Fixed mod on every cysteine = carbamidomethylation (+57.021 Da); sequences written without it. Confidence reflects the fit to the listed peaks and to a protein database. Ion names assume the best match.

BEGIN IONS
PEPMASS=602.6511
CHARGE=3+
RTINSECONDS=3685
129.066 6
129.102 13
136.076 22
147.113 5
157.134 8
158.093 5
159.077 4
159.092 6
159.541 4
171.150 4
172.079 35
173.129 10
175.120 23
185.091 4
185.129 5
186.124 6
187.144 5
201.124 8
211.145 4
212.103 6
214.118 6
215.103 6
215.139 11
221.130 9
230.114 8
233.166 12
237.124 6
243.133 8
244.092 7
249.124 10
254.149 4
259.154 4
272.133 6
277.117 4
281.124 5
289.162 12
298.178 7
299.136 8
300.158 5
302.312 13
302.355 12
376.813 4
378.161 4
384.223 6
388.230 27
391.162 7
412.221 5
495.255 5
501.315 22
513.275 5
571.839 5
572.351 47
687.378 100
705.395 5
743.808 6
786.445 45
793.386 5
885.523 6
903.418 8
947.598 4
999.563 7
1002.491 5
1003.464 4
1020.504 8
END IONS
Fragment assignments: 687.378: y6; 572.351: y5; 786.445: y7; 388.230: y3; 175.120: y1; 501.315: y4; 289.162: y2; 215.139: int. LT; 173.129: int. SL-CO; 249.124: int. TF; 221.130: int. TF-CO; 299.136: b4-H2O; 903.418: b9-H2O; 201.124: int. SL; 1020.504: b10; 157.134: int. AL-CO; 230.114: b3; 999.563: y9; 244.092: int. EN; 391.162: int. FEN; 186.124: int. NV-CO; 272.133: y2-NH3; 214.118: int. NV; 212.103: b3-H2O; 215.103: int. VD; 885.523: y8; 129.066: b2; 185.129: int. AL; 300.158: int. DAL; 158.093: y1-NH3; 1002.491: b10-H2O; 187.144: int. LT-CO; 513.275: b6-H2O; 412.221: b5-H2O; 1003.464: b10-NH3; 277.117: int. FE
Candidate peptides:
1. GATSLTFENVVDALVNR | 99%
Modifications: none | Formula: C78H128N22O27 | Observed mass: 1804.931 Da | Peptide ends: one end was not made by the enzyme | Residues the ladder does not order: G1-A2, S4-E8

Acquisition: The material is from Giardia duodenalis assemblage B. The sample: strain: WBC6; material: trophozoites; genotype: wild type (untransfected); medium: modified TYI-S-33. The proteins underwent trypsin digestion. Mass spectrometer Q Exactive HF, fragmentation HCD.